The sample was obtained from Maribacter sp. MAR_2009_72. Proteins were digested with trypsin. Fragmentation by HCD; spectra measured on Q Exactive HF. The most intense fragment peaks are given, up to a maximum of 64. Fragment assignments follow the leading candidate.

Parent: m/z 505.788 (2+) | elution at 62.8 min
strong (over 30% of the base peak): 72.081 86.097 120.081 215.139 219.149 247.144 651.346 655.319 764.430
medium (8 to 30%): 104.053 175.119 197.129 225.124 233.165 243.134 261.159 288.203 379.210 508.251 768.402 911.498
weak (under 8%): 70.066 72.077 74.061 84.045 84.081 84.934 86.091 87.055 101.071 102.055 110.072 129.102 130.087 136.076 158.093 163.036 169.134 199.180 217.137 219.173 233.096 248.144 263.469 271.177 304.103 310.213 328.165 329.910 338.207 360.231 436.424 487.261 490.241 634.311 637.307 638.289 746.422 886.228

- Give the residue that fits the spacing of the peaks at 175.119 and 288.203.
  The residue matching the gap of 113.084 is leucine or isoleucine (L/I), residue mass 113.084.

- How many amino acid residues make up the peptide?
  Number of residues: 8.

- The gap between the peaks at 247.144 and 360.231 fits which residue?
  The observed gap, 113.087, agrees with the residue mass of leucine or isoleucine (L/I), 113.084.

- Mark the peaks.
  - 175.119: y1
- 288.203: y2
- 651.346: y5
- 764.430: y6
- 911.498: y7
- 247.144: b2
- 360.231: b3
- 158.093: y1-NH3
- 271.177: y2-NH3
- 746.422: y6-H2O
- 219.149: a2
- 233.165: internal-FL-CO
- 261.159: internal-FL
- 72.081: imm V
- 84.045: imm E-H2O
- 86.097: imm L/I
- 102.055: imm E
- 120.081: imm F

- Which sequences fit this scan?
  VFLFSELR - near certain
Likely co-fragmented peptide: ELIFEGFR [z=2] - b2 243.134, y3 379.210, y4 508.251, y5 655.319, y6 768.402